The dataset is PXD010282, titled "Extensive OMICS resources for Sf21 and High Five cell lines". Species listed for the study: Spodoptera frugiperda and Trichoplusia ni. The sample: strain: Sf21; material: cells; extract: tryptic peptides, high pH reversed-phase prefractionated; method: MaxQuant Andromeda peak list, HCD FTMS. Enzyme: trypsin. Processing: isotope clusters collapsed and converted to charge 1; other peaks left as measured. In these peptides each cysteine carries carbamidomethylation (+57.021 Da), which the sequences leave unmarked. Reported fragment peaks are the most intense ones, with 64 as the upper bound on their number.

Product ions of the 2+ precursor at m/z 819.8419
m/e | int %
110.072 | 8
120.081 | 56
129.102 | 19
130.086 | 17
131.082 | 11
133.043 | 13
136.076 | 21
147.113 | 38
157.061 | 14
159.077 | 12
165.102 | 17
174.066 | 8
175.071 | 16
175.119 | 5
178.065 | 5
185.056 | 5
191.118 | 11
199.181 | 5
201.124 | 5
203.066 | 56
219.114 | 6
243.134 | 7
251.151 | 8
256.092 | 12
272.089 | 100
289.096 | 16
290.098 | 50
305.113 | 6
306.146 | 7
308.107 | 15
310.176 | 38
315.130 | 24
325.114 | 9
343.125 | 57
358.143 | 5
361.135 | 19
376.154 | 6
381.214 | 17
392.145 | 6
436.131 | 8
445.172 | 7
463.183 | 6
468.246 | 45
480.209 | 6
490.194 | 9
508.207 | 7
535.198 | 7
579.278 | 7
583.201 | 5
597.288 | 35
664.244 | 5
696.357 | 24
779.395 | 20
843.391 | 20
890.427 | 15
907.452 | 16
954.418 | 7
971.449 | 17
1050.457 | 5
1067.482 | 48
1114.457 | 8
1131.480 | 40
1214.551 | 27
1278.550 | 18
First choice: SDSAFCQM(ox)VESAYK, probability 99%
Calculated monoisotopic mass: 1637.6702 Da | Bond coverage: 12 of 13 | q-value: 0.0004 | Measured neutral mass: 1637.669 Da
Ion assignments: imm. F = 120.081; y(1)-H2O = 129.102; y(1)-NH3 = 130.086; int. SA-CO = 131.082; imm. C(cam) = 133.043; imm. Y = 136.076; y(1) = 147.113; int. SA = 159.077; a(2) = 175.071; b(2)-H2O = 185.056; int. AF-CO = 191.118; b(2) = 203.066; int. AF = 219.114; b(3)-H2O = 272.089; int. CQ = 289.096; b(3) = 290.098; int. SAF = 306.146; int. FC = 308.107; y(2) = 310.176; b(4)-H2O = 343.125; int. M(ox)VE-H2O = 358.143; b(4) = 361.135; int. M(ox)VE = 376.154; y(3) = 381.214; int. CQM(ox) = 436.131; int. M(ox)VES = 463.183; y(4) = 468.246; a(5) = 480.209; b(5)-H2O = 490.194; b(5) = 508.207; int. CQM(ox)V = 535.198; y(5)-H2O = 579.278; int. FCQM(ox) = 583.201; y(5) = 597.288; y(6) = 696.357; y(7)-CH4SO = 779.395; y(7) = 843.391; y(8)-CH4SO = 907.452; y(8)-NH3 = 954.418; y(8) = 971.449; y(9)-CH4SO = 1067.482; y(9)-NH3 = 1114.457; y(9) = 1131.480; y(10)-CH4SO = 1214.551; y(10) = 1278.550